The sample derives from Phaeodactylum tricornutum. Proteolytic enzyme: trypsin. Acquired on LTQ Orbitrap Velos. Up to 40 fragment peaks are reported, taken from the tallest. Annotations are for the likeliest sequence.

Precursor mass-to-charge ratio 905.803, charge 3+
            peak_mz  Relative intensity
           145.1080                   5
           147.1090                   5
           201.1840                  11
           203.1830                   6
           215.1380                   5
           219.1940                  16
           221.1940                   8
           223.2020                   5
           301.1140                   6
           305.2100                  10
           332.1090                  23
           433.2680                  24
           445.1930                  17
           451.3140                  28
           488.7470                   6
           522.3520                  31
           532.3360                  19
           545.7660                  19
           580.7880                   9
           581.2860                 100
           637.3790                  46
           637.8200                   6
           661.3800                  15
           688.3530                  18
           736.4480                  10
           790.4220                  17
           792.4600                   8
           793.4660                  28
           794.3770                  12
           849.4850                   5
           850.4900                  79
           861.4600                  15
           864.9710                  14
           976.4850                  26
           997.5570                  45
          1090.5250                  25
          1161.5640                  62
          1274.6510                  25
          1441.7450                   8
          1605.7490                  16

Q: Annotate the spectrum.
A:
215.1380 → LT internal
301.1140 → ADN internal
305.2100 → cleaved tag
332.1090 → TDD internal
433.2680 → b1
445.1930 → LTDD internal
451.3140 → y1
522.3520 → y2
532.3360 → b2
637.3790 → y3
661.3800 → b3
736.4480 → y4
790.4220 → b4
793.4660 → y5
850.4900 → y6
861.4600 → b5
976.4850 → b6
997.5570 → y7
1090.5250 → b7
1161.5640 → b8
1274.6510 → b9
1441.7450 → y11
1605.7490 → b12

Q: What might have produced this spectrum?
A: [iTRAQ8plex]-QVEEADNALTDDLFGGVDAK[iTRAQ8plex] (almost certain, 99%)

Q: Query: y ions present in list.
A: y1, y2, y3, y4, y5, y6, y7 and y11.

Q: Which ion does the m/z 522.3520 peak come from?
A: m/z 522.3520 is due to y2, that is, the last 2 residues (AK), charge 1+.